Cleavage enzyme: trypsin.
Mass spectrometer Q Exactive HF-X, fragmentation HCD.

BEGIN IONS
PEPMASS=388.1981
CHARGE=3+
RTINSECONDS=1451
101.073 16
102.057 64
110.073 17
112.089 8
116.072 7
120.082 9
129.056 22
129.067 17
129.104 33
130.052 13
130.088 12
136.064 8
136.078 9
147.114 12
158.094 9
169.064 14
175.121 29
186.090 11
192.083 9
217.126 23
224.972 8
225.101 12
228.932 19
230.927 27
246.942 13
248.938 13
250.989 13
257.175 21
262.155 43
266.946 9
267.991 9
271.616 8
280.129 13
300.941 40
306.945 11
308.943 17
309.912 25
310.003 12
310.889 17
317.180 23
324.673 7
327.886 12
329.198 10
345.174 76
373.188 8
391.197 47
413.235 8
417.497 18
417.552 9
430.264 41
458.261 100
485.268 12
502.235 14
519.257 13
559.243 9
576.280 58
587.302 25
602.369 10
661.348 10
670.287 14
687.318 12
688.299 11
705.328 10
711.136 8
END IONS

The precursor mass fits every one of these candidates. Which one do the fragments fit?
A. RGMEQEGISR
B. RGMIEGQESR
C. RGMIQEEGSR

The peptide is RGMIEGQESR (B). b and y ions with a match: 3 for A, 9 for B and 5 for C.

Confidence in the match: high
Annotated peaks: 101.07 immonium Q, 102.06 immonium E, 112.09 immonium R-NH3, 158.09 y1-NH3+, 175.12 y1+, 186.09 internal GQ, 262.16 y2+, 280.13 y5-NH3++, 317.18 a3+, 345.17 b3+, 373.19 y3-H2O+, 391.20 y3+, 430.26 a4+, 458.26 b4+, 502.24 y4-NH3+, 519.26 y4+, 559.24 y5-NH3+, 576.28 y5+, 587.30 b5+, 687.32 y6-H2O+, 688.30 y6-NH3+, 705.33 y6+